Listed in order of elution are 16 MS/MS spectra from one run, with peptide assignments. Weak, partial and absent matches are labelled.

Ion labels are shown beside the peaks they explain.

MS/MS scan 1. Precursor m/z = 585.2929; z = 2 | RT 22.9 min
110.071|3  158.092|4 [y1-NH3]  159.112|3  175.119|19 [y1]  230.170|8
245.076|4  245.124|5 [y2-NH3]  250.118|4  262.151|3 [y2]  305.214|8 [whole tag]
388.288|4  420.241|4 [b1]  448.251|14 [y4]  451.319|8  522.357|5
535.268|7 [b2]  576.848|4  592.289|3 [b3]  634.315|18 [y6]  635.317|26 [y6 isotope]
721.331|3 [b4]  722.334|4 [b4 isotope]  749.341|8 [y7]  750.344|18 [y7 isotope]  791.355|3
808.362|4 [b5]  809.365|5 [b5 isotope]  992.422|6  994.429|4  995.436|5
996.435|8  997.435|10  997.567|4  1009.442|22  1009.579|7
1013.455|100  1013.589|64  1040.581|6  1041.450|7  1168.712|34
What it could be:
- (tmtpro)-DDGESVSR selected as M+1 - confident

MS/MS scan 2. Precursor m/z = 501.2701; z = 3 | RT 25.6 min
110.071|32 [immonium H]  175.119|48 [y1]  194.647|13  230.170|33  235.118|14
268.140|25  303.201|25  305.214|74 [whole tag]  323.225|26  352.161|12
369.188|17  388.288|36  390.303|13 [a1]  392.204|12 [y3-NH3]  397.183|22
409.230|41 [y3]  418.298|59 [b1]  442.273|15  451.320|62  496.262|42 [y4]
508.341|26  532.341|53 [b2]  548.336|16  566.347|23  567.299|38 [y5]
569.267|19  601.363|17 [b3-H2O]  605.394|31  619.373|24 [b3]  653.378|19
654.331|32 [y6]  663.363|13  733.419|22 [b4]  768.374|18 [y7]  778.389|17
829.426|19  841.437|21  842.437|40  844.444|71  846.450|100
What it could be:
- (tmtpro)-LNSNNSASPHR selected as M+1 - fairly confident

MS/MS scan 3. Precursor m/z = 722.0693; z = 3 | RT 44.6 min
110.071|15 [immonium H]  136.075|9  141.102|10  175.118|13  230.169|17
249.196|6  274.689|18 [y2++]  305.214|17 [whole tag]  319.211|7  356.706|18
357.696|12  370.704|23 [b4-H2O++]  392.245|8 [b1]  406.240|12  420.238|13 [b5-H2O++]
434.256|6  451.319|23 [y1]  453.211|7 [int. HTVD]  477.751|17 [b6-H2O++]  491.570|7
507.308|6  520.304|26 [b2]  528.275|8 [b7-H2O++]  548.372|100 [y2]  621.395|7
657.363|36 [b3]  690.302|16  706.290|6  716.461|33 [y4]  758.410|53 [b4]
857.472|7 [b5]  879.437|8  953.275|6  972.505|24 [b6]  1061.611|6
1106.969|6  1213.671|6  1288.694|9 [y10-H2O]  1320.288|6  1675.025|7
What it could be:
- (tmtpro)-SQHTVDTTSSVPAPK(tmtpro) selected as M+1 - confident

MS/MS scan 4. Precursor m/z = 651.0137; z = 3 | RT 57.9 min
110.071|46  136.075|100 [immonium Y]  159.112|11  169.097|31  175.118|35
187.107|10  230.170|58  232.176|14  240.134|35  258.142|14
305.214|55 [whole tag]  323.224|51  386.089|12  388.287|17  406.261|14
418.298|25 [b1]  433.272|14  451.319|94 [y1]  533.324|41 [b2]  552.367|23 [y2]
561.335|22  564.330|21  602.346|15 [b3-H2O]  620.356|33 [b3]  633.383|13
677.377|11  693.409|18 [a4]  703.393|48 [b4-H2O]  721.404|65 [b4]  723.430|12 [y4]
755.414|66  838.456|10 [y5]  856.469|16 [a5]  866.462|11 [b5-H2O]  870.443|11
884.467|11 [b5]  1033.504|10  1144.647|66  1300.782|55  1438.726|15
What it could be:
- (tmtpro)-LDSTYQTN(deam)GNTK(tmtpro) - fairly confident

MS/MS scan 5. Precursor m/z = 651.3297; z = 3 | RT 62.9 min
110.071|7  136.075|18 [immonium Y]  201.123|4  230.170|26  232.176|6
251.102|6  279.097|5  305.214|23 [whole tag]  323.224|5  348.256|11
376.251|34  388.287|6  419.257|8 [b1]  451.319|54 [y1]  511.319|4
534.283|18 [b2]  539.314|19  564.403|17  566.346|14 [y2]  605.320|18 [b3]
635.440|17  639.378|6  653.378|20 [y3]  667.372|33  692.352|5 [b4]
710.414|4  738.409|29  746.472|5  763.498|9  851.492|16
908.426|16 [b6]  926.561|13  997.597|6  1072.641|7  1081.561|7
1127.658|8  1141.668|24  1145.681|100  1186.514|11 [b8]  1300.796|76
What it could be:
- (tmtpro)-NN(deam)ASTDYDLSDK(tmtpro) - fairly confident

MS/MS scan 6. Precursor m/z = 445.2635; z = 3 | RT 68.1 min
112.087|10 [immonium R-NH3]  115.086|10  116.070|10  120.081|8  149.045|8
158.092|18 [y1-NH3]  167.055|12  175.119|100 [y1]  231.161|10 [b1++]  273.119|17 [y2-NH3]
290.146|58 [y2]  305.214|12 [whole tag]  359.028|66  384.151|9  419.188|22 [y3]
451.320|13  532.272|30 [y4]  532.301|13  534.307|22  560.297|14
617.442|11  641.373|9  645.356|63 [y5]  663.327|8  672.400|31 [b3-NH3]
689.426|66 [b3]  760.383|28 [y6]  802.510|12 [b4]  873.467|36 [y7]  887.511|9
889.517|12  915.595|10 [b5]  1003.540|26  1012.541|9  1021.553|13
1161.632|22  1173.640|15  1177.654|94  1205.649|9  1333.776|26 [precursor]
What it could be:
- (tmtpro)-RLDLLEDR - confident

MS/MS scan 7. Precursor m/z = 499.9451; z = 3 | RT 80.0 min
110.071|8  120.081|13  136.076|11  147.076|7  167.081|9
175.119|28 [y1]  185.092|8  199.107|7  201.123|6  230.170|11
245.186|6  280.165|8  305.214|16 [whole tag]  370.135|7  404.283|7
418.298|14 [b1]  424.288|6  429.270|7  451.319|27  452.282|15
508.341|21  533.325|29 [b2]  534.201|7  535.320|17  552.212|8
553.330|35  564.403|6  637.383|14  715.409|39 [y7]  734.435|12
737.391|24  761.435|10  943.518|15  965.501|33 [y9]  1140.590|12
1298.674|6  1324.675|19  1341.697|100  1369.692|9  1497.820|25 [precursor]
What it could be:
- (tmtpro)-LDIDSAPITAR + a sodium ion in place of a proton (+21.982 Da) (site open) - tentative

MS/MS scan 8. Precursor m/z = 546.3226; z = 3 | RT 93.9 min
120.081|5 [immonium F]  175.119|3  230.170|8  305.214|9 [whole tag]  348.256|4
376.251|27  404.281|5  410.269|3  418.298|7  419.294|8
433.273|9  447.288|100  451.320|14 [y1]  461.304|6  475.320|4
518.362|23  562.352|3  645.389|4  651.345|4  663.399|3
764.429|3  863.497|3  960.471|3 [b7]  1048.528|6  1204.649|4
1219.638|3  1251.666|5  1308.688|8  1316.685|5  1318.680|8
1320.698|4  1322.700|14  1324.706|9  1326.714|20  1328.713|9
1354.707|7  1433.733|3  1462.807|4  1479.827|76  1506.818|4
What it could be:
- (tmtpro)-FGGGSVELLK(tmtpro) with a sodium ion in place of a proton (+21.982 Da) (unlocalised) - doubtful

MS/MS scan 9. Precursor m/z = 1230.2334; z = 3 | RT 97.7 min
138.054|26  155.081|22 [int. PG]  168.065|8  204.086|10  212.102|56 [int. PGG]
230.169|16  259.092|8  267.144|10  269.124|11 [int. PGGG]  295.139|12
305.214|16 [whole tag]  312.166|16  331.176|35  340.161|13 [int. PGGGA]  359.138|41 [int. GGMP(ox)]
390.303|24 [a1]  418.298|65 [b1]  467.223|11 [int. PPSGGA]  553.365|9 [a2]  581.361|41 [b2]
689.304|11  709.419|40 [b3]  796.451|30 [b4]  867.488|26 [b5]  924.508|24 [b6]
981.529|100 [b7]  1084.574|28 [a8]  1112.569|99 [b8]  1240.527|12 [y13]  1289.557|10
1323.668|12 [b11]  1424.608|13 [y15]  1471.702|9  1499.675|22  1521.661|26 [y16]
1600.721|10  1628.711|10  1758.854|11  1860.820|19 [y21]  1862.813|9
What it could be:
- (tmtpro)-LYQSAGGMPGGMP(ox)GGFPGGGAPPSGGASSGPTIEEVD with a sodium ion in place of a proton (+21.982 Da) (unlocalised) - doubtful
- (tmtpro)-LYQSAGGMPGGM(ox)PGGFPGGGAPPSGGASSGPTIEEVD with a sodium ion in place of a proton (+21.982 Da) (unlocalised) - doubtful
- (tmtpro)-LYQSAGGMPGGMPGGFP(ox)GGGAPPSGGASSGPTIEEVD plus a sodium ion in place of a proton (+21.982 Da), site not determined - doubtful
These differ only in where the modification sits.

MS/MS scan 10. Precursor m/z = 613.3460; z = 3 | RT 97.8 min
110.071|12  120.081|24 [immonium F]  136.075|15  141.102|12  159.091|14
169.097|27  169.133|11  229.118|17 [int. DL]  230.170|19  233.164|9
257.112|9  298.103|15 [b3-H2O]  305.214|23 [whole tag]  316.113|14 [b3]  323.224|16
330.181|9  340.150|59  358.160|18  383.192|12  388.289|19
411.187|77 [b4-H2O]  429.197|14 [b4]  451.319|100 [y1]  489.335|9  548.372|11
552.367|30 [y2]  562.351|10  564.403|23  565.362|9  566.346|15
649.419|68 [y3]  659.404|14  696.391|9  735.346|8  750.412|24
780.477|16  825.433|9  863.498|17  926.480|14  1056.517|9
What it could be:
- EADLVFISVNTPTK(tmtpro) - fairly confident

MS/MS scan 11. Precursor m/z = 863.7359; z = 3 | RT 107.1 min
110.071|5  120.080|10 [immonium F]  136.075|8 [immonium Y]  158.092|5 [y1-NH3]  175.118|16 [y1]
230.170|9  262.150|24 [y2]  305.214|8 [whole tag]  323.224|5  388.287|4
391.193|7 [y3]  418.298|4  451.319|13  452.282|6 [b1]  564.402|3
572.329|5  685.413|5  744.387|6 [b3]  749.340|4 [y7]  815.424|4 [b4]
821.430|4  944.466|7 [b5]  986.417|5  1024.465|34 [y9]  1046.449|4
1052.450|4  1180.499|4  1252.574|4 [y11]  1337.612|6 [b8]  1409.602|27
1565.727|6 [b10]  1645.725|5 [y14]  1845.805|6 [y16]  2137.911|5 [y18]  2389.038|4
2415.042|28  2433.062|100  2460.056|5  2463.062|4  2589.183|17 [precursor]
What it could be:
- (tmtpro)-FYEAELEELDFQGATEESR and a sodium ion in place of a proton (+21.982 Da), position not fixed by the fragments - fairly confident

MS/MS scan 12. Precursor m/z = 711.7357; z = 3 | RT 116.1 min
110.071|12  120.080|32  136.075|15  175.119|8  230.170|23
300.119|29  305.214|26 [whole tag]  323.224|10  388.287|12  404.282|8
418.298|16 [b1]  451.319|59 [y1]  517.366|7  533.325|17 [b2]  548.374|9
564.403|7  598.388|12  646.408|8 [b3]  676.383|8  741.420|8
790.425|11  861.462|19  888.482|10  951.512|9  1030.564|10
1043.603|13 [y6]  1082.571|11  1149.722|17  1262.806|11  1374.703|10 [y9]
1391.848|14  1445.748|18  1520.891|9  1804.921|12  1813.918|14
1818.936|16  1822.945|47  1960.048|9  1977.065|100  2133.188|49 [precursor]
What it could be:
- (tmtpro)-LDIISEDISELQK(tmtpro) with a sodium ion in place of a proton (+21.982 Da); the site is not settled - fairly confident

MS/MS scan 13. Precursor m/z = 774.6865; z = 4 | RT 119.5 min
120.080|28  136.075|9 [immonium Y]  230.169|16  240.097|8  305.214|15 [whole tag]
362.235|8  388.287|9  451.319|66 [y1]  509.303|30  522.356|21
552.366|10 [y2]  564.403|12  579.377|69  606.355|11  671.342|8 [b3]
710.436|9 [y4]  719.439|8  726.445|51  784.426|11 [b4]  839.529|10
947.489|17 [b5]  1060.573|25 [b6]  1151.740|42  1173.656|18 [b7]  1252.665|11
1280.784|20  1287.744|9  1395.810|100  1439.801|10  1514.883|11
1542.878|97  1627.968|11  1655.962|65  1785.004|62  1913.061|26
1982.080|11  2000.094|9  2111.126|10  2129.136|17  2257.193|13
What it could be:
- (tmtpro)-NDHLYILLSTLEPTDAGILGTTK(tmtpro) selected as M+2 - fairly confident

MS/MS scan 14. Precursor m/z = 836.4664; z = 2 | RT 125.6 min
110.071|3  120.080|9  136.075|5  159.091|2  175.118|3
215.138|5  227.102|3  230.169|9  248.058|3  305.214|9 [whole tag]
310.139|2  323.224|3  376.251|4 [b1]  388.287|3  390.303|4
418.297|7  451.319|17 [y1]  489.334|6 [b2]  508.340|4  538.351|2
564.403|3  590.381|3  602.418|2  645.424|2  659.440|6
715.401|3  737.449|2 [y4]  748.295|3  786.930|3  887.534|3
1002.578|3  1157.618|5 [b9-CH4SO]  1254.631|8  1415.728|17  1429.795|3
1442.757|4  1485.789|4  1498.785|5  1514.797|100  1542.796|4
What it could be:
- (tmtpro)-ALSDM(ox)PANTK(tmtpro) - doubtful
- (tmtpro)-LGGSLIVAFEGSPV + a sodium ion in place of a proton (+21.982 Da) (site open) - doubtful
Different peptides fit this precursor.

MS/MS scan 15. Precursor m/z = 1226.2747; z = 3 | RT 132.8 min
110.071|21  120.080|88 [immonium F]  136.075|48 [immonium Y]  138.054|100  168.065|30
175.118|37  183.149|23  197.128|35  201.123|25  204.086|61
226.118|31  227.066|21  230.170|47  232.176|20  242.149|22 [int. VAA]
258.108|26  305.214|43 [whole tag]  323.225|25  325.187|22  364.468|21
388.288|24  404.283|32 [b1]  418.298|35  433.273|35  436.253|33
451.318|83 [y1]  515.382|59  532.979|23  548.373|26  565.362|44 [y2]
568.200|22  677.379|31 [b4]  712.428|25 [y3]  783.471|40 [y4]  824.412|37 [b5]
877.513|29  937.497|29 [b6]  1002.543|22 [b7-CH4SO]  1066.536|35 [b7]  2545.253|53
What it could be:
- (tmtpro)-VGTDM(ox)LEEQITAFEDYVQSMDVAAFNK(tmtpro) selected as M+1 - fairly confident

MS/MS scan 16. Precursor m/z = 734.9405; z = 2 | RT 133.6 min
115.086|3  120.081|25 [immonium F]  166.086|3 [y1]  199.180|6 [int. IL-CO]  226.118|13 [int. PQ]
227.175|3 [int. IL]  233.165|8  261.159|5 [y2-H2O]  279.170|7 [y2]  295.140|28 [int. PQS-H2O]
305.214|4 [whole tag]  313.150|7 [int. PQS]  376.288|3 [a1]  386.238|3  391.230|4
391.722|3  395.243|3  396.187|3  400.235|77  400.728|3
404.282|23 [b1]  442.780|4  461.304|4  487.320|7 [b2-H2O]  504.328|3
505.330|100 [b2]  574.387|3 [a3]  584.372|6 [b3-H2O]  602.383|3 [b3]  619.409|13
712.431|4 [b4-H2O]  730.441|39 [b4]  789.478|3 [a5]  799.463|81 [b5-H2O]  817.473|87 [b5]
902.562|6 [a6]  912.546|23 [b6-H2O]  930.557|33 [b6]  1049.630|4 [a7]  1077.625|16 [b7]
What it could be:
- (tmtpro)-VTPQSLFILF - confident

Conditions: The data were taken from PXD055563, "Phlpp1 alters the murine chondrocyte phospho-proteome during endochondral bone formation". The origin of the sample is Mus musculus. The sample: material: chondrocytes; extract: total protein (unenriched); fraction: 01. Digestion was done with trypsin. Which instrument? Orbitrap Fusion Lumos.